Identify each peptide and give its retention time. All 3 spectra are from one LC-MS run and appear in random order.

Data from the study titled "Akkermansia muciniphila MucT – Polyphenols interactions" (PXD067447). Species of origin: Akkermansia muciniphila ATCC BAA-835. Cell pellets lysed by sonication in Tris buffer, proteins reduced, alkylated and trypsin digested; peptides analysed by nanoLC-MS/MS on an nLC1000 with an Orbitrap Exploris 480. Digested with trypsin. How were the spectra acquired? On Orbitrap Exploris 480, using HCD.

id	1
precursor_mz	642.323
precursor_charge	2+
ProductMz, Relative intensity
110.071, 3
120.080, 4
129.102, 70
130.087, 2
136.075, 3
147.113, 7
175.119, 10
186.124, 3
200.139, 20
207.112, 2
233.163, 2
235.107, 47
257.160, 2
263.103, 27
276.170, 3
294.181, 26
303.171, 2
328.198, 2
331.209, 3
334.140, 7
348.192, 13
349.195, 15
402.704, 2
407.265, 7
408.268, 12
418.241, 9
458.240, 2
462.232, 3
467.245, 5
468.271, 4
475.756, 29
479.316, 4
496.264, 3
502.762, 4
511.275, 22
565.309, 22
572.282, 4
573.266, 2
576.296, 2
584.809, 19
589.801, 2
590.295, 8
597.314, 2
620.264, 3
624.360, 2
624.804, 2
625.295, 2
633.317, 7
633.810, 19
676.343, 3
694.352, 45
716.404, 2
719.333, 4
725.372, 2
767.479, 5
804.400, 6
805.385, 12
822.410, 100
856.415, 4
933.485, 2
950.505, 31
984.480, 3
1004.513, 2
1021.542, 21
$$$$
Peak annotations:
y1 +R: 175.119
y3 +GV: 331.209
y4 +S: 418.241
y5 +F: 565.309
y6 +E: 694.352
y7 +Q: 822.410
y8 +K: 950.505
y8^2+: 475.756
y9 +A: 1021.542
y9^2+: 511.275
y10^2+ +F: 584.809
b2 +DF: 263.103
b3 +A: 334.140
b4 +K: 462.232
b5 +Q: 590.295
b6 +E: 719.333
y2-17: 257.160
y6-18: 676.343
y7-18: 804.400
y7-17: 805.385
y7-18^2+: 402.704
y8-17: 933.485
y8-17^2+: 467.245
y9-17: 1004.513
y9-17^2+: 502.762
y10-17^2+: 576.296
b5-18: 572.282
b5-17: 573.266
a2: 235.107
precursor-18^2+: 633.317
precursor-17^2+: 633.810
int. AK: 200.139
int. AKQ: 328.198
imm. F: 120.080
Suggested sequence: DFAKQEFSGVR
Confidence: almost certain, 99%
RT: 23.7 min

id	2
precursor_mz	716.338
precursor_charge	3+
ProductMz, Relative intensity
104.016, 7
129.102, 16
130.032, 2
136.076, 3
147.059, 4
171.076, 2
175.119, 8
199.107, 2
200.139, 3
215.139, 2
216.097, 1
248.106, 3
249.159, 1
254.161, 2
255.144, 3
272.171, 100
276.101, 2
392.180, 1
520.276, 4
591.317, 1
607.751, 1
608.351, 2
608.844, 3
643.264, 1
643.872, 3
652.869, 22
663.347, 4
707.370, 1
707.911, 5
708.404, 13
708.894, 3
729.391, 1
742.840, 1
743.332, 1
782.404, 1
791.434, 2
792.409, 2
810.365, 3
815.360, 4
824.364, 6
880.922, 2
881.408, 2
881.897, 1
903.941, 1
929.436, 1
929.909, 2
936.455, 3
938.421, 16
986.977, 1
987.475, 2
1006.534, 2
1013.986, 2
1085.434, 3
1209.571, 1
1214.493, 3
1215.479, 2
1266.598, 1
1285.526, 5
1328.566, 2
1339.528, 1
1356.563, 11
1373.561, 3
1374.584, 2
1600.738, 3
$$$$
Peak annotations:
y1 +R: 175.119
y2 +P: 272.171
y5 +YID: 663.347
y6 +K: 791.434
y16^2+: 936.455
y17^2+ +T: 986.977
b2 +C[Propionamide]T: 276.101
b9: 1085.434
b10 +E: 1214.493
b10^2+: 607.751
b11 +A: 1285.526
b11^2+: 643.264
b12 +A: 1356.563
b13^2+ +K: 742.840
b14^2+ +Y: 824.364
b16^2+ +ID: 938.421
y2-18: 254.161
y2-17: 255.144
b12-17: 1339.528
b14-18^2+: 815.360
b16-17^2+: 929.909
a1: 147.059
a2: 248.106
a12: 1328.566
int. AK: 200.139
int. YID: 392.180
int. KYID: 520.276
imm. Y: 136.076
y17^2+ iso1: 987.475
Suggested sequence: C[Propionamide]TGNYGRFDEAAKYIDPR
Confidence: highly likely, 90%
RT: 26.3 min

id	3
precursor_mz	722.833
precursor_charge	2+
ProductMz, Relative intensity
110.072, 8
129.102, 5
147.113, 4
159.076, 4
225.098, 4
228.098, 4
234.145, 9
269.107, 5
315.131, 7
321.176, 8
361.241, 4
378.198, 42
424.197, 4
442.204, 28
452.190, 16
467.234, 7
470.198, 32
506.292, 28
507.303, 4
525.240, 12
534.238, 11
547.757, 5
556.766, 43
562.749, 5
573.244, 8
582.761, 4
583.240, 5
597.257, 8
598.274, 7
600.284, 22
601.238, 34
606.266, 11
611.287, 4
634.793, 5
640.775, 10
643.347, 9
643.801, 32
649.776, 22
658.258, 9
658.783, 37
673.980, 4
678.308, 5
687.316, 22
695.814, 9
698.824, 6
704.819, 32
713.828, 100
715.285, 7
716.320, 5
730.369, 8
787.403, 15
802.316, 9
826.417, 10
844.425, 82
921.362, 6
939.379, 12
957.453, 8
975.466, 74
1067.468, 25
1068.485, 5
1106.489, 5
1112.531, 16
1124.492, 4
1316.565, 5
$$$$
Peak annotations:
y1 +K: 147.113
y2 +S: 234.145
y3 +S: 321.176
y4 +G: 378.198
y5 +K: 506.292
y6 +H: 643.347
y8 +GS: 787.403
y9 +G: 844.425
y10 +M: 975.466
y11 +H: 1112.531
y11^2+: 556.766
y12^2+ +S: 600.284
y13^2+ +S: 643.801
y14^2+ +S: 687.316
b2 +AS: 159.076
b5 +SSH: 470.198
b6 +M: 601.238
b7 +G: 658.258
b8 +G: 715.285
b9 +S: 802.316
b10 +H: 939.379
b11 +K: 1067.468
b11^2+: 534.238
b12 +G: 1124.492
b12^2+: 562.749
b13^2+ +S: 606.266
b14^2+ +S: 649.776
y1-18: 129.102
y9-18: 826.417
y10-18: 957.453
y11-18^2+: 547.757
y13-18^2+: 634.793
y14-18^2+: 678.308
b3-18: 228.098
b4-18: 315.131
b5-18: 452.190
b10-18: 921.362
b11-18^2+: 525.240
b12-18: 1106.489
b13-18^2+: 597.257
b14-18^2+: 640.775
a5: 442.204
a6: 573.244
precursor-18^2+: 713.828
int. SH: 225.098
int. HM: 269.107
imm. H: 110.072
Suggested sequence: ASSSHMGGSHKGSSK
Confidence: almost certain, 99%
RT: 5.9 min